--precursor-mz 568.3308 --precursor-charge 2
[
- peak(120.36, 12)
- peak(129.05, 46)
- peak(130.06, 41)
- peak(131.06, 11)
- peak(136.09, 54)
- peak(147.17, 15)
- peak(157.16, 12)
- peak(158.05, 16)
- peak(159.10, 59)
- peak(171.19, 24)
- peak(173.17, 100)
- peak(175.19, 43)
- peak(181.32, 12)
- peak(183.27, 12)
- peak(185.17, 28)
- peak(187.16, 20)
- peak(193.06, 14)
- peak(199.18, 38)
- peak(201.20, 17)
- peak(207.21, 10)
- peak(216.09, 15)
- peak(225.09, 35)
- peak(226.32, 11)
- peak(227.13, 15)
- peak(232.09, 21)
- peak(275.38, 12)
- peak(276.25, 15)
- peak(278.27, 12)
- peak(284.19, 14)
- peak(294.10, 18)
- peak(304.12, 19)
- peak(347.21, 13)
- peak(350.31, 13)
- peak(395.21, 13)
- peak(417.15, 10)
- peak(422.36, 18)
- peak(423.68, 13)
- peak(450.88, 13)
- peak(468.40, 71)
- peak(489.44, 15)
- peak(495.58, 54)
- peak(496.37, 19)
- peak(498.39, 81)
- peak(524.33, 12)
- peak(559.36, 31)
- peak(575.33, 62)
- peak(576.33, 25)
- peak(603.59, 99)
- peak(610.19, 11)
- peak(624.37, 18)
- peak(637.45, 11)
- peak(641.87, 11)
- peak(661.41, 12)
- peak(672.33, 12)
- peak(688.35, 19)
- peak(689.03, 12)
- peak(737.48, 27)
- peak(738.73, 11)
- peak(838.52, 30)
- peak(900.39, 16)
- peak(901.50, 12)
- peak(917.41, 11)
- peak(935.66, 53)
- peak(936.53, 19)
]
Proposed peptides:
- SIPTLMAFKK, 0.99
Mods: none; Mass error: -0.0 ppm; Cleavages seen: 7 of 9; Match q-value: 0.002; From protein: Thioredoxin (trx, A0QX15); Location: 71-80; Species: Mycolicibacterium smegmatis
Annotated peaks:
| m/z | ion |
|---|---|
| 129.05 | y1-H2O |
| 147.17 | y1 |
| 173.17 | a2 |
| 183.27 | b2-H2O |
| 201.20 | b2 |
| 275.38 | y2 |
| 422.36 | y3 |
| 468.40 | y8^2 |
| 495.58 | b9^2 |
| 559.36 | precursor-H2O^2 |
| 624.37 | y5 |
| 737.48 | y6 |
| 838.52 | y7 |
| 935.66 | y8 |
| 936.53 | y8 M+1 |

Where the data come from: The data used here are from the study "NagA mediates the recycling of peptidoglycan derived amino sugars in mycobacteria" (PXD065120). The sample material stems from Mycolicibacterium smegmatis. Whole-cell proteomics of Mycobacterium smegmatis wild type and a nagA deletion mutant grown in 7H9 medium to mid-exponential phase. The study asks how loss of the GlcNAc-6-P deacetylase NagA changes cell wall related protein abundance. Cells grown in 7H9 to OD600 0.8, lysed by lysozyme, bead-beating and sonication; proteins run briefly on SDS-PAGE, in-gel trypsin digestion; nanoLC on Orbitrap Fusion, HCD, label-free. Conditions of this sample: material: whole cells; medium: Middlebrook 7H9; time: mid-exponential phase (OD600 0.8); genotype: wild type. Proteolytic enzyme: trypsin. Acquisition was done on Orbitrap Fusion. Fragments were measured at unit resolution, so match them within 0.5 m/z.